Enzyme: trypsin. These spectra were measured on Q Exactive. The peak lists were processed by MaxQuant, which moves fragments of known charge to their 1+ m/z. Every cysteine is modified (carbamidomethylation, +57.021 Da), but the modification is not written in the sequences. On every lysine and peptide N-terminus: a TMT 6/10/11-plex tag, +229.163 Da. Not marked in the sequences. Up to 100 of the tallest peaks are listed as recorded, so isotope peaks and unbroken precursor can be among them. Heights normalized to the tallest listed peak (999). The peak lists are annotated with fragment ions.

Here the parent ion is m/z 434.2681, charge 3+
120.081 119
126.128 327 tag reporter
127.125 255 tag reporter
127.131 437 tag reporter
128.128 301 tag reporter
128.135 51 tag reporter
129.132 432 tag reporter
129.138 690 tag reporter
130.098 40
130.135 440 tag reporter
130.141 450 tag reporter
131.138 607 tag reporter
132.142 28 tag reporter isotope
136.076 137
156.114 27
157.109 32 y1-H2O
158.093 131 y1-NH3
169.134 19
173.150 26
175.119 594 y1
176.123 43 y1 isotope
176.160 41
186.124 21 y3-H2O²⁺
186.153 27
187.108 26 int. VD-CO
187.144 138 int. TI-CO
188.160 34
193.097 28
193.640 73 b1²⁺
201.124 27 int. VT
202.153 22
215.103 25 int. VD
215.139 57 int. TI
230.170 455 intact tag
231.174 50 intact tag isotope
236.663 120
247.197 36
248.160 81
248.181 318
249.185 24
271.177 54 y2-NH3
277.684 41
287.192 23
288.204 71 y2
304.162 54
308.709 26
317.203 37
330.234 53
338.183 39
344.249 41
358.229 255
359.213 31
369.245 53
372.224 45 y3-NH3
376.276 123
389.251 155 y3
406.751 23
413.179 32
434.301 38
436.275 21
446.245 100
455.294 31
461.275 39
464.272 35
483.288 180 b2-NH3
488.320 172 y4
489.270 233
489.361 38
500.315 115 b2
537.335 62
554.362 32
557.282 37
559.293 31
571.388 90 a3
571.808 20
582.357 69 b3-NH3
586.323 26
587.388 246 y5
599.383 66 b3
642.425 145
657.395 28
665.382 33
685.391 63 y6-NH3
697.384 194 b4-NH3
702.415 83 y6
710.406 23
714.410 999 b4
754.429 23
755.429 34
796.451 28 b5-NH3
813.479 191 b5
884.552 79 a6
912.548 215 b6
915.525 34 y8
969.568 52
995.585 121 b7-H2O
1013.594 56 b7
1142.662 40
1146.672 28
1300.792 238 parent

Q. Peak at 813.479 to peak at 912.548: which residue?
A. The match is valine (V): gap 99.069, residue mass 99.068.

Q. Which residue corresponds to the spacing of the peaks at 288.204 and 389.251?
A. The separation is 101.047, consistent with threonine (T) at residue mass 101.048.

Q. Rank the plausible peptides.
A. RNVDVVTIR [firm]

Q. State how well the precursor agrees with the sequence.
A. Error -0.1 ppm vs. calculated m/z 434.2681.

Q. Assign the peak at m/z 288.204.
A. The m/z 288.204 peak is y2, meaning the last 2 residues (IR), charge 1+.

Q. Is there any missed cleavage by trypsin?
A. Yes: after R1 (1 in all).

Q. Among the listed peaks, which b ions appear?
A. b1, b2, b3, b4, b5, b6 and b7.